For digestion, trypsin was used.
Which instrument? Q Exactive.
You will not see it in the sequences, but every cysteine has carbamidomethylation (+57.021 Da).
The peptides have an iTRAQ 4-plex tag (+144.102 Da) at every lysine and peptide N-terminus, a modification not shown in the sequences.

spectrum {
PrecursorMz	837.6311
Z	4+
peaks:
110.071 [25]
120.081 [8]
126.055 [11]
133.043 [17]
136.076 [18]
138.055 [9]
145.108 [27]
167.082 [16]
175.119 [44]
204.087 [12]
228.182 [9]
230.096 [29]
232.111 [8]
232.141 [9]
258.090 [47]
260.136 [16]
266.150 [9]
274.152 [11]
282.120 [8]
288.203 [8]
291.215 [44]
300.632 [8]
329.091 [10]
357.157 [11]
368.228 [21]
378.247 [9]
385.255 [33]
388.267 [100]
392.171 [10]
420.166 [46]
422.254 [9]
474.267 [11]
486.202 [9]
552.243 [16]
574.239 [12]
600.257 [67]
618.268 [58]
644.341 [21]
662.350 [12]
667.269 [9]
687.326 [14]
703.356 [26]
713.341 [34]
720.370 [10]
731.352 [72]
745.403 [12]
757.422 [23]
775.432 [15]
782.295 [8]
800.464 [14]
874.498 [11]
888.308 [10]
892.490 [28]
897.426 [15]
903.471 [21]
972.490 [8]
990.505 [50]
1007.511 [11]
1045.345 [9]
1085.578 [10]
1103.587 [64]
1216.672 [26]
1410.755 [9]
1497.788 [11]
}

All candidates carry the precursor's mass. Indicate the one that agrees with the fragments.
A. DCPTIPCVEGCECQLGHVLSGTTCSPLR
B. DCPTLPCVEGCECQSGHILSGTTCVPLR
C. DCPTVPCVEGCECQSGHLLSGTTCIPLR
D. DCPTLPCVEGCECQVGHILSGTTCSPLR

Answer B: DCPTLPCVEGCECQSGHILSGTTCVPLR. Matches among the b and y ions: 8 for A, 14 for B, 6 for C and 8 for D.

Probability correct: 0.99
Fragment ions: 175.119 = y1 | 288.203 = y2 | 385.255 = y3 | 745.403 = y6 | 903.471 = y8 | 990.505 = y9 | 1103.587 = y10 | 1216.672 = y11 | 1410.755 = y13 | 1497.788 = y14 | 260.136 = b1 | 420.166 = b2 | 618.268 = b4 | 731.352 = b5 | 368.228 = y3-17 | 972.490 = y9-18 | 1085.578 = y10-18 | 600.257 = b4-18 | 713.341 = b5-18 | 232.141 = a1 | 392.171 = a2 | 703.356 = a5 | 230.096 = int. CP-28 | 258.090 = int. CP | 282.120 = int. SGH | 357.157 = int. PCV | 486.202 = int. PCVE | 110.071 = imm H | 133.043 = imm C(cam) | 145.108 = whole tag